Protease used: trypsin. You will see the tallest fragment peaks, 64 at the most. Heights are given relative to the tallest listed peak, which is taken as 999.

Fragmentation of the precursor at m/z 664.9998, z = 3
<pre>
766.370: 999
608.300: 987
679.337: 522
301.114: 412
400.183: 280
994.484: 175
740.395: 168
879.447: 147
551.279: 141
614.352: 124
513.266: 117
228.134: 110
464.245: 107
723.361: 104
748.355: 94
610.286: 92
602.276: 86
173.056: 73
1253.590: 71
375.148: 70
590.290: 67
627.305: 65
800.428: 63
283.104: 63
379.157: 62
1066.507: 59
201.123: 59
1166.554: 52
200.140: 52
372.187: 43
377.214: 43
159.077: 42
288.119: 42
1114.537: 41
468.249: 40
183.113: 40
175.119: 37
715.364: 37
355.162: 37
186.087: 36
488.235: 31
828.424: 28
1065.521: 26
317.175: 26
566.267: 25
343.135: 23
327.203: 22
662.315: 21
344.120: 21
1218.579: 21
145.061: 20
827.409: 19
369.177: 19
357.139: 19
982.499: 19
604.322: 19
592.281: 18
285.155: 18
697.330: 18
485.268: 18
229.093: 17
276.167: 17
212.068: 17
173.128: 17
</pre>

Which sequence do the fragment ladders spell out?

The precursor at m/z 664.9998, charge 3+, has a neutral mass of 1991.978 Da.

y ladder, starting at 19.018 for water plus a proton, read from the C-terminus:
y1 175.119: +156.101 = R
y2 276.167: +101.048 = T
y3 377.214: +101.047 = T
y4 464.245: +87.031 = S
y5 551.279: +87.034 = S
y6 608.300: +57.021 = G
y7 679.337: +71.037 = A
y8 766.370: +87.033 = S
y9 879.447: +113.077 = L/I
y10 994.484: +115.037 = D
y11 1065.521: +71.037 = A
y12 1166.554: +101.033 = T
y13 1253.590: +87.036 = S
Taking the last y ion from MH+ leaves 739.39 = a gap, left open

b-ion ladder, read starting at the N-terminus, from a single proton (1.007):
b2 173.056: +172.049 = a gap that could be D + G
b3 301.114: +128.058 = Q
b4 400.183: +99.069 = V
b5 513.266: +113.083 = L/I
b6 627.305: +114.039 = N
b7 740.395: +113.090 = L/I
b ion 1114.537: +374.142 = a gap, left open

Result: [gap 172.049]QVLNLSTADLSAGSSTTR, incomplete where a mass is shown. Each L may be isoleucine.

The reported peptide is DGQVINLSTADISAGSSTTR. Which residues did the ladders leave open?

DG accounts for the 172.049 gap (calc. 172.048).
Calculated mass 1991.976 Da; observed 1991.978 Da.

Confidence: confident, 99%
Fragment matches: a2 145.061 | internal SA 159.077 | b2 173.056 | internal LS-CO 173.128 | y1 175.119 | internal LS-H2O 183.113 | internal GQ 186.087 | internal QV-CO 200.140 | internal LS 201.123 | internal QV 228.134 | y2 276.167 | b3-H2O 283.104 | internal GQV 285.155 | internal TAD 288.119 | b3 301.114 | internal VIN 327.203 | a4 372.187 | internal STAD 375.148 | y3 377.214 | b4 400.183 | y4 464.245 | a5 485.268 | b5 513.266 | y5 551.279 | y6-H2O 590.290 | y6 608.300 | b6-NH3 610.286 | b6 627.305 | y7-NH3 662.315 | y7 679.337 | b7-NH3 723.361 | b7 740.395 | y8-H2O 748.355 | y8 766.370 | y9 879.447 | y10 994.484 | y11 1065.521 | b11 1114.537 | y12 1166.554 | y13 1253.590